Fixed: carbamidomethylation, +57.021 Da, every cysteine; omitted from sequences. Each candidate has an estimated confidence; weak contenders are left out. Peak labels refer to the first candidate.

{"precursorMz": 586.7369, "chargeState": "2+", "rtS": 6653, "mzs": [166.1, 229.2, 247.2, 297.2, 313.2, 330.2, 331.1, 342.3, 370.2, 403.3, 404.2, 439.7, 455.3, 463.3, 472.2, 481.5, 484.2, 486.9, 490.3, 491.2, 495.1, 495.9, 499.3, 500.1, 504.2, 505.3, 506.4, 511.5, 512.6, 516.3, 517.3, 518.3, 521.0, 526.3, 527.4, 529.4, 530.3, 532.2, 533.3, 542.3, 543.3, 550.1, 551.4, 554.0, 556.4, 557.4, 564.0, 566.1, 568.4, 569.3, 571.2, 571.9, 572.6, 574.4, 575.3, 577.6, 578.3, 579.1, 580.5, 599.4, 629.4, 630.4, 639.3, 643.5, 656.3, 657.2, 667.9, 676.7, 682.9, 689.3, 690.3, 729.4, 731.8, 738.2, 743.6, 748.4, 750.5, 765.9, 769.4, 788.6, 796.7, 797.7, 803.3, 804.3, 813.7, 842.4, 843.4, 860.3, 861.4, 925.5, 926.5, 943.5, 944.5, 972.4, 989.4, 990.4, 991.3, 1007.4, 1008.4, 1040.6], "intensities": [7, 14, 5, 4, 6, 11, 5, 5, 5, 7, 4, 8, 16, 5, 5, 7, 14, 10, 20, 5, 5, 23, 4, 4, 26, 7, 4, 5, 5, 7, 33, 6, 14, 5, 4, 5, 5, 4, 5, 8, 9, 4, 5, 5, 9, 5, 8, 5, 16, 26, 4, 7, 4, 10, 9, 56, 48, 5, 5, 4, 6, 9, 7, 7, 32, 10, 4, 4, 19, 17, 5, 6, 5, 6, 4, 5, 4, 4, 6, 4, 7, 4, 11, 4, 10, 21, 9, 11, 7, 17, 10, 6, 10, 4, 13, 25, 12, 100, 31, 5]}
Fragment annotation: y1 at 166.1; y3 at 370.2; y4 at 484.2; b4-H2O at 499.3; b4 at 517.3; b4 M+1 at 518.3; prec-H2O(2+) at 577.6; y6 at 656.3; y6 M+1 at 657.2; b6 at 689.3; b6 M+1 at 690.3; b7 at 803.3; b7 M+1 at 804.3; y7 at 842.4; y7 M+1 at 843.4; b8 at 860.3; b8 M+1 at 861.4; b9-H2O at 989.4; b9-NH3 at 990.4; b9-NH3 M+1 at 991.3; b9 at 1007.4; b9 M+1 at 1008.4
Candidate peptides:
1. NTDWGDNGFF	99%
Monoisotopic mass: 1171.4571 Da
Error: +1.9 ppm
Matched intensity: 41%
Backbone bonds with an ion: 6 of 9
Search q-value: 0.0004
Protein's organism: Homo sapiens
Neutral mass: 1171.459 Da
Order not fixed by the main ion series: N1-D3, G5-D6

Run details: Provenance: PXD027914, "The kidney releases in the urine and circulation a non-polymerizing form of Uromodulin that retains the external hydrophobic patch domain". Organism of origin: Homo sapiens. Sample details: method: Orbitrap Fusion Lumos, chymotrypsin digest, CID. The protease used was chymotrypsin. Dissociation method: CID. Fragments were measured at unit resolution, so match them within 0.5 m/z.